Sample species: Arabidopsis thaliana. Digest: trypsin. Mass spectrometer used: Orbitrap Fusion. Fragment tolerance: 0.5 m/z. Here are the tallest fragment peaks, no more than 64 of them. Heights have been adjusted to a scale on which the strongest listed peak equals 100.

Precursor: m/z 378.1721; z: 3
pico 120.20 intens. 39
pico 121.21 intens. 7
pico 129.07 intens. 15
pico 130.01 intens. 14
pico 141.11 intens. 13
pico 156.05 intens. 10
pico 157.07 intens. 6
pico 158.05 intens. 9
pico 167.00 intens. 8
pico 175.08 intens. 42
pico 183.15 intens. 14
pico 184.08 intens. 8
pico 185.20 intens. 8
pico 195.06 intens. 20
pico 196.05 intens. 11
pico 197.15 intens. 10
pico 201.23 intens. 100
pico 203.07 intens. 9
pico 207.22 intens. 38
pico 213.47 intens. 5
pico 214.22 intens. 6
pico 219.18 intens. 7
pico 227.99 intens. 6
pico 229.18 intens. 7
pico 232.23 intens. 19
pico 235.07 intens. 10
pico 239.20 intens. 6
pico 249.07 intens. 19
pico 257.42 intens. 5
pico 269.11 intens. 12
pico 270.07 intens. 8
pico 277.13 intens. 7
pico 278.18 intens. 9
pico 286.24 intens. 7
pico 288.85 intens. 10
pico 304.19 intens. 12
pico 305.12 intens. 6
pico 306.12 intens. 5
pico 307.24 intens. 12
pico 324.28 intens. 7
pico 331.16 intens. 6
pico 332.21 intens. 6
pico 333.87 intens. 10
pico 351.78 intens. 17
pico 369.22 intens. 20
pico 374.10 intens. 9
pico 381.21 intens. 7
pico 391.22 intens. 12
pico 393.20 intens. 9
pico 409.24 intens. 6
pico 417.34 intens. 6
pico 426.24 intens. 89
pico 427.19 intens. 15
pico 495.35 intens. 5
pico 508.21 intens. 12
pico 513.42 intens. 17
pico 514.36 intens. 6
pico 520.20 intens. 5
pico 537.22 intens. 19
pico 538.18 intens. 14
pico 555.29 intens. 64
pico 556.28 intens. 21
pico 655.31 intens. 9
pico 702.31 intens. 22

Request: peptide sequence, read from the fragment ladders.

Converting the precursor at m/z 378.1721 (3+) to neutral mass gives 1131.494 Da.

Here is the y series, read from the C-terminus and starting from water plus a proton (19.018):
y1 175.08: +156.06 = R
y2 232.23: +57.15 = G
y3 369.22: +136.99 = H
y4 426.24: +57.02 = G
y5 555.29: +129.05 = E
y6 702.31: +147.02 = F
End of the y ladder to MH+: 430.19 = a gap, not read here

From these steps alone: [430.19 Da]FEGHGR.

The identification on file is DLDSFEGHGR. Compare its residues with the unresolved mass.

430.19: DLDS, 430.170 by calculation
The whole peptide comes to 1131.495 Da, against 1131.494 measured.

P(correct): 0.99
Ions assigned:
F immonium 120.20
y1 175.08
a2 201.23
b2 229.18
y2 232.23
y5++ 278.18
y6++ 351.78
y3 369.22
y4-NH3 409.24
y4 426.24
y4 iso1 427.19
y5 555.29
y5 iso1 556.28
y6 702.31